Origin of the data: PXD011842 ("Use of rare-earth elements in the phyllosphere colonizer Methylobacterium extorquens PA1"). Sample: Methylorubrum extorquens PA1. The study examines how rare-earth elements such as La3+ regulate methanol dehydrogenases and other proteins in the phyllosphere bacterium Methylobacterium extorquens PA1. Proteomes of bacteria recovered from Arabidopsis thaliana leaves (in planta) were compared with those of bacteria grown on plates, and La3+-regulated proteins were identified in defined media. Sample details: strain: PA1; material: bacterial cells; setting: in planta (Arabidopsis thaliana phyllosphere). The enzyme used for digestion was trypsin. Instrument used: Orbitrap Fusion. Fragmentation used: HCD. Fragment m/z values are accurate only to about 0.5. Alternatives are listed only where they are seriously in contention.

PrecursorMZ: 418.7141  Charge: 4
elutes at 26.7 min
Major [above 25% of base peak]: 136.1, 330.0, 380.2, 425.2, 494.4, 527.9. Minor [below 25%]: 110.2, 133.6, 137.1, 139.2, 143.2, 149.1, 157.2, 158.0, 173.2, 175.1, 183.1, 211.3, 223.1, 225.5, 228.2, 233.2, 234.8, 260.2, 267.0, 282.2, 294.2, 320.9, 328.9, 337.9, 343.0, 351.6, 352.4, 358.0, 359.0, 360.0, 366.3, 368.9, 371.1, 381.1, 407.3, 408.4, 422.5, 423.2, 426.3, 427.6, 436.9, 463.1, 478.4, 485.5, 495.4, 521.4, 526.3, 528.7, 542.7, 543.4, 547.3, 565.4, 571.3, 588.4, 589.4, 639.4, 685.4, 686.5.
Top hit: RHLGTHGLDPYSYR, firm
Modified residues: none
Mass error: -0.3 ppm
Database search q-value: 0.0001
Protein: MucR family transcriptional regulator (BK022_02285, A0A1S1PA01)
Position in protein: 93-106
Species: Methylorubrum extorquens
Neutral mass: 1670.827 Da
Stretches of unproven order: R1-H2, L3-T5, S12-Y13
Peaks accounted for: 136.1 = Y immonium | 175.1 = y_1 | 294.2 = b_2 | 330.0 = b_9+++ | 351.6 = b_6++ | 380.2 = b_7++ | 425.2 = y_3 | 426.3 = y_3 isotope | 436.9 = b_8++ | 485.5 = b_9-H2O++ or y_8++ | 494.4 = b_9++ | 565.4 = b_5 | 588.4 = y_4 | 589.4 = y_4 isotope